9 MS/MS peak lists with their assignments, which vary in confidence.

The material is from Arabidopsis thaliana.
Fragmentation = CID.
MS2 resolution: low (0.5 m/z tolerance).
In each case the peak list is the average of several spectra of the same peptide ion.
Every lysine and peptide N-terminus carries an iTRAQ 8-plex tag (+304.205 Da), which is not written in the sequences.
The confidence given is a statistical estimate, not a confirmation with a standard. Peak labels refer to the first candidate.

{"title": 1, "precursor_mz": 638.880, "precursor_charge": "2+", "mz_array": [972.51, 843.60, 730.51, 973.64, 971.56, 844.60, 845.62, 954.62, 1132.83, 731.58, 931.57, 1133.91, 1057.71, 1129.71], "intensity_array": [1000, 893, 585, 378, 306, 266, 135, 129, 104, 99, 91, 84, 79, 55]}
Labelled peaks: 730.51 [y8]; 731.58 [y8 13C]; 843.60 [y9]; 844.60 [y9 13C]
ID: EIGGIAISGR
ID confidence: 90%
Lower-ranked matches: none
Calculated mass: 1275.7454 Da | Cleavages seen: 2 of 9 | Stretches of unproven order: G3-R10

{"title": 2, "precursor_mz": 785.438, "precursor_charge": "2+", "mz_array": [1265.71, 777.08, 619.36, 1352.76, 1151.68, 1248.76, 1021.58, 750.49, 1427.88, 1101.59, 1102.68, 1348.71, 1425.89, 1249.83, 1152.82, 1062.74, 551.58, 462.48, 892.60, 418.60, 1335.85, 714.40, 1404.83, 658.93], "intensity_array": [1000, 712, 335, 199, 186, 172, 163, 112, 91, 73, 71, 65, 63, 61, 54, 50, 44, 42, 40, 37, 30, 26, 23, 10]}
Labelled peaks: 462.48 [a2]; 619.36 [b3]; 750.49 [y4]; 1062.74 [y7-H2O]; 1101.59 [b8-H2O]; 1151.68 [y8]; 1152.82 [y8 13C]
ID: NAESNAEVK
ID confidence: 90%
Lower-ranked matches: none
Calculated mass: 1568.8620 Da | Cleavages seen: 3 of 8 | Stretches of unproven order: A2-E3, S4-N5, A6-K9

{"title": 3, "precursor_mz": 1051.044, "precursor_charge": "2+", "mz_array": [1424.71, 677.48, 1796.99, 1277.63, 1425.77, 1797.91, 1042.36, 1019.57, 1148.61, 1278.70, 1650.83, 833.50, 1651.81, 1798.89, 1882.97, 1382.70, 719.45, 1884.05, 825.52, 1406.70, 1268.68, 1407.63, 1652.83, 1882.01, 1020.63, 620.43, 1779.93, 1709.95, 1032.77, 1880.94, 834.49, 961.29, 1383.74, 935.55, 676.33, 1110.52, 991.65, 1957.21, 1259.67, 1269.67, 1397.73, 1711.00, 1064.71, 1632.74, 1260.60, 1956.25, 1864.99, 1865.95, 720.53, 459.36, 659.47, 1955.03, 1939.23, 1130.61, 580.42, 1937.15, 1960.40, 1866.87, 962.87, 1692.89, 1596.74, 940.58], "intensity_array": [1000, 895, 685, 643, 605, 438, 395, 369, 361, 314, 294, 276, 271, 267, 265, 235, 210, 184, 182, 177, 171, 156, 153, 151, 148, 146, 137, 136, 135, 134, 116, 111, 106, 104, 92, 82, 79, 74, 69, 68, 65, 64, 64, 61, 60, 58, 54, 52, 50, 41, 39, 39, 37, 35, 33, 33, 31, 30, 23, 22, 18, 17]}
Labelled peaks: 580.42 [y2]; 620.43 [b4]; 659.47 [y3-H2O]; 677.48 [y3]; 719.45 [b5]; 720.53 [b5 13C]; 833.50 [b6]; 834.49 [b6 13C]; 935.55 [y5-H2O]; 991.65 [a7]; 1019.57 [b7]; 1020.63 [b7 13C]; 1042.36 [precursor-H2O^2]; 1064.71 [y6-H2O]; 1130.61 [b8-H2O]; 1148.61 [b8]; 1259.67 [b9-H2O]; 1268.68 [y7]; 1269.67 [y7 13C]; 1277.63 [b9]; 1278.70 [b9 13C]; 1382.70 [y8]; 1383.74 [y8 13C]; 1406.70 [b10-H2O]; 1407.63 [b10-H2O 13C]; 1424.71 [b10]; 1425.77 [b10 13C]; 1632.74 [b12-H2O]; 1650.83 [b12]; 1651.81 [b12 13C]; 1652.83 [y11]; 1692.89 [y12-NH3]; 1709.95 [y12]; 1711.00 [y12 13C]
ID: SGGNVNWEEFPEK
ID confidence: 99%
Lower-ranked matches: none
Calculated mass: 2100.0737 Da | Cleavages seen: 11 of 12 | Stretches of unproven order: G3-N4

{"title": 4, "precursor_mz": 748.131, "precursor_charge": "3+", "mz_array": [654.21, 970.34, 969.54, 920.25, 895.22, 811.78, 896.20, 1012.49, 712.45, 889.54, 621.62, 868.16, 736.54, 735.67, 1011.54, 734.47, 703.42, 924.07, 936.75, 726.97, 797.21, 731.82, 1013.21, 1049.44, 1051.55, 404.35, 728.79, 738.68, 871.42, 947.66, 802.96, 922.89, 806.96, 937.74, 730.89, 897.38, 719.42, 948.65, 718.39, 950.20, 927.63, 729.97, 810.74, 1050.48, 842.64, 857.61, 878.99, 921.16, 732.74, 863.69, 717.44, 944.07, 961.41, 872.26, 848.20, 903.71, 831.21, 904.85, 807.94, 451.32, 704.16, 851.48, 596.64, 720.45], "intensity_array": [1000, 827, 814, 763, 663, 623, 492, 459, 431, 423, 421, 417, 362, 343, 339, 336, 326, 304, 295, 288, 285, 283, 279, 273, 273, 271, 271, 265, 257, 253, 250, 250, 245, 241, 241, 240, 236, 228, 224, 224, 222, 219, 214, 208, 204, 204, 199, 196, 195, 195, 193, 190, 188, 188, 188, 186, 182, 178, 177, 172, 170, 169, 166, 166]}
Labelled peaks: 404.35 [b1]; 451.32 [y1]; 596.64 [b5^2]; 621.62 [y3]; 654.21 [b6^2]; 703.42 [b7^2]; 736.54 [y4]; 811.78 [b9^2]; 863.69 [y10^2]; 868.16 [b10^2]; 920.25 [y11^2]; 936.75 [y6]
ID: VILKEDVTDLGK
ID confidence: 99%
Lower-ranked matches: none
Calculated mass: 2241.3712 Da | Cleavages seen: 9 of 11 | Stretches of unproven order: L3-E5

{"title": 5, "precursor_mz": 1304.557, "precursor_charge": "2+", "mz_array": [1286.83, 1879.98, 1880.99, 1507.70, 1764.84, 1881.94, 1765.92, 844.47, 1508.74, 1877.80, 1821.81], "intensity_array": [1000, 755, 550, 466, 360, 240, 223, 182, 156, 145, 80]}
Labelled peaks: 844.47 [y7]; 1764.84 [b17]; 1765.92 [b17 13C]; 1877.80 [y18]; 1879.98 [b18]; 1880.99 [b18 13C]
ID: SGGAPGGAGGESSTEEEDESHDEL
ID confidence: 60%
Lower-ranked matches: none

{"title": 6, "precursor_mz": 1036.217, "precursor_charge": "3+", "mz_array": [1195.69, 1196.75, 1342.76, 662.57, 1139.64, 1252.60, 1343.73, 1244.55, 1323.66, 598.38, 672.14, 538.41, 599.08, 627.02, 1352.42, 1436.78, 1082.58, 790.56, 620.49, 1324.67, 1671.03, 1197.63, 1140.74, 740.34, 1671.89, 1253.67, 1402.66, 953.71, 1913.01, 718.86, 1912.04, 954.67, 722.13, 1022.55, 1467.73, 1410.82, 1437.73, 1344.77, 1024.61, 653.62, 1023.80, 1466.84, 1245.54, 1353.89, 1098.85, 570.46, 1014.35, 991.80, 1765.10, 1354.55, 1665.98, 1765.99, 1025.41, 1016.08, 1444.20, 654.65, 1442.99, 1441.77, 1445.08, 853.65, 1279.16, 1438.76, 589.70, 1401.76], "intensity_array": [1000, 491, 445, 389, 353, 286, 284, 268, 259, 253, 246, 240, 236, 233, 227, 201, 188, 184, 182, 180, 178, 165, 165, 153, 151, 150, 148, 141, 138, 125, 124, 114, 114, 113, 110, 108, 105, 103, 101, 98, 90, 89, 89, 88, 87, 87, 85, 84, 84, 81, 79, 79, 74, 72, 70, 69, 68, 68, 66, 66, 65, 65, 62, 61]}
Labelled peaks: 538.41 [y4]; 570.46 [b8^2]; 598.38 [y11^2]; 620.49 [b3]; 627.02 [b9^2]; 653.62 [y5]; 662.57 [b10^2]; 672.14 [y12^2]; 718.86 [y21^3 or b11^2]; 740.34 [y6]; 790.56 [b5]; 853.65 [y7]; 953.71 [b6]; 1024.61 [y9-NH3 or b18-H2O^2]; 1082.58 [b7]; 1098.85 [y10]; 1139.64 [b8]; 1140.74 [b8 13C]; 1195.69 [y11]; 1196.75 [y11 13C]; 1244.55 [y24^2]; 1252.60 [b9]; 1253.67 [b9 13C]; 1323.66 [b10]; 1324.67 [b10 13C]; 1342.76 [y12]; 1343.73 [y12 13C]; 1352.42 [y26^2]; 1353.89 [b24^2]; 1436.78 [b11]; 1437.73 [b11 13C]; 1441.77 [y13]; 1466.84 [b26^2]; 1665.98 [b14]; 1671.03 [y16]; 1671.89 [y16 13C]; 1765.10 [b15]; 1912.04 [b16]; 1913.01 [b16 13C]
ID: VTDGIYEGIAIGGDVFPGSTLSDHILR
ID confidence: 99%
Lower-ranked matches: none
Calculated mass: 3105.6289 Da | Cleavages seen: 19 of 26 | Stretches of unproven order: T2-D3, G4-I5, G12-D14, G18-T20

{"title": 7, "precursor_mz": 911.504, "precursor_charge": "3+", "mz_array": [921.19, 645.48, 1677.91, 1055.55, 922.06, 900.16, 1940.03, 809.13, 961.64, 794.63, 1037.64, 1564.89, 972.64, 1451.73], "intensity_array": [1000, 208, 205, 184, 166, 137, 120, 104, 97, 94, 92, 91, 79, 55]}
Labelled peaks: 921.19 [b13^2]; 961.64 [b14-H2O^2 or b6]; 1037.64 [y6-H2O]; 1055.55 [y6]; 1451.73 [b10]; 1564.89 [b11]; 1677.91 [b12]; 1940.03 [b14]
ID: DLEQNGFLDDLIYVLQTK
ID confidence: 90%
Lower-ranked matches: none
Calculated mass: 2731.4894 Da | Cleavages seen: 5 of 17 | Stretches of unproven order: D1-D10, L15-K18

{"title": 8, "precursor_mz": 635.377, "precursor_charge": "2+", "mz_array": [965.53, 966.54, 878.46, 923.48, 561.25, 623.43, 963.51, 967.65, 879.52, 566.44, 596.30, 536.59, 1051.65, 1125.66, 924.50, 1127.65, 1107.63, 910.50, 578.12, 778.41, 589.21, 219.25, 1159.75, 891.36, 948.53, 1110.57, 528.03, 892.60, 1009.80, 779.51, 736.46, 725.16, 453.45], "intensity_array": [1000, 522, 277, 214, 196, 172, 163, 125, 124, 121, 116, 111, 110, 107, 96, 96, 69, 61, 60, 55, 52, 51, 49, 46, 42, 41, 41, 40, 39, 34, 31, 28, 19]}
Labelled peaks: 561.25 [y5]; 578.12 [b3-H2O]; 596.30 [b3]; 778.41 [b5-H2O]; 779.51 [b5-H2O 13C]; 878.46 [y8]; 879.52 [y8 13C]; 891.36 [b6-H2O]
ID: SGFISLVSR
ID confidence: 90%
Lower-ranked matches: none
Calculated mass: 1268.7395 Da | Cleavages seen: 3 of 8 | Stretches of unproven order: G2-F3, S5-R9

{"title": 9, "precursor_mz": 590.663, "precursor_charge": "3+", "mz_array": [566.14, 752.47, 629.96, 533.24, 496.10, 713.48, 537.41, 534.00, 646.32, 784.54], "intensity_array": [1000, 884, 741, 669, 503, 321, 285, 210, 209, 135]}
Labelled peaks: 646.32 [b3-NH3]; 713.48 [b13^2]; 752.47 [y8]
ID: AMRPGGGSPAAPAGLR
ID confidence: 60%
Lower-ranked matches: none